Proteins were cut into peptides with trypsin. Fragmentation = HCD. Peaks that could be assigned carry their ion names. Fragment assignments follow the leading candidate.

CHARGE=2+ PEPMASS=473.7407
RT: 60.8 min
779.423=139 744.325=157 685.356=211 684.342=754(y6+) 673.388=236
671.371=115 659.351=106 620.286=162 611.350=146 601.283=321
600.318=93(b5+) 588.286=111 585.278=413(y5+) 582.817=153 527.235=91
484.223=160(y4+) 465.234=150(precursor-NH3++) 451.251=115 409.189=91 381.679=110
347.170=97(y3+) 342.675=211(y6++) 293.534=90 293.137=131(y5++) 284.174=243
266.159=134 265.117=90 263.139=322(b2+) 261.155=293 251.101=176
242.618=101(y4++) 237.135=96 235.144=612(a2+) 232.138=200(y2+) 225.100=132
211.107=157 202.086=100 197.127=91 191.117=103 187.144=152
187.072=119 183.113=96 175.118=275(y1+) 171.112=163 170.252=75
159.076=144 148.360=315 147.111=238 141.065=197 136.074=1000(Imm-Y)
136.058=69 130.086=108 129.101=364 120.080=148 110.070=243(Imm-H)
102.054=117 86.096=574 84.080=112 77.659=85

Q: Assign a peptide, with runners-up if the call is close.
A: YVVTHDGR (near certain, 99%)

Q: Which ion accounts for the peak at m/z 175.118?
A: The peak at m/z 175.118 is y1+: the last residue (R), charge 1+.

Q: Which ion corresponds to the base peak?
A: The ion Imm-Y gives the peak at m/z 136.074; it corresponds to the immonium ion of tyrosine.